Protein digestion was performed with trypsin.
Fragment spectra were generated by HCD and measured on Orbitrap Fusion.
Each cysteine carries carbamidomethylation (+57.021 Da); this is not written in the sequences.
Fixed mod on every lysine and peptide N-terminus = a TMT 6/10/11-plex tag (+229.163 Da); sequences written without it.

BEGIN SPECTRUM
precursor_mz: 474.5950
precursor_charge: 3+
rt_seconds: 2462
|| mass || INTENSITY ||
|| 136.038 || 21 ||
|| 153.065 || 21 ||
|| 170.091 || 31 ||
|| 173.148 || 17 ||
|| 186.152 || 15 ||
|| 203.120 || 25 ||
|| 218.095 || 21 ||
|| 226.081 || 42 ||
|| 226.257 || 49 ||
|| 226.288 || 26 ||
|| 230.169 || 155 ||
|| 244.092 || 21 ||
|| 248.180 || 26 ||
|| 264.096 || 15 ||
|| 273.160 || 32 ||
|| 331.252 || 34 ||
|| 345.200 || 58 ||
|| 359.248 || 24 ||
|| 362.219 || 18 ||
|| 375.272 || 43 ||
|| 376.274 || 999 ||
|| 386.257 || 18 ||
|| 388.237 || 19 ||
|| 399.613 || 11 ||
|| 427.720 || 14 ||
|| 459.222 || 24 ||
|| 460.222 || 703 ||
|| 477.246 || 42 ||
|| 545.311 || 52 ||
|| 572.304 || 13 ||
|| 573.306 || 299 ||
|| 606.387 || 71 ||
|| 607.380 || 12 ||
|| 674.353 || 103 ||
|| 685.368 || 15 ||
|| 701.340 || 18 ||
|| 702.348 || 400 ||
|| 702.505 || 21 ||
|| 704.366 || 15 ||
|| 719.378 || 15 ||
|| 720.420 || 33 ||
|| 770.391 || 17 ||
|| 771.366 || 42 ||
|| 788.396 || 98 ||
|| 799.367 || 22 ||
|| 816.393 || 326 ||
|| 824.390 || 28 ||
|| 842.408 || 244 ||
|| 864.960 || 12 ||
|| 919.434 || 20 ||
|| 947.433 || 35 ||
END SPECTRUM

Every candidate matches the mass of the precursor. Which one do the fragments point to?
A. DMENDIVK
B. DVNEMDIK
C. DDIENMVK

DDIENMVK (C). b and y ions matched: 3 for A, 2 for B and 9 for C.

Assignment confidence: 99%
Fragment ions: {"226.081": "internal EN-H2O", "230.169": "whole tag", "244.092": "internal EN", "345.200": "b1", "359.248": "y1-NH3", "376.274": "y1", "460.222": "b2", "545.311": "a3", "573.306": "b3", "606.387": "y3", "674.353": "a4", "702.348": "b4", "720.420": "y4", "788.396": "a5", "799.367": "b5-NH3", "816.393": "b5", "919.434": "a6", "947.433": "b6"}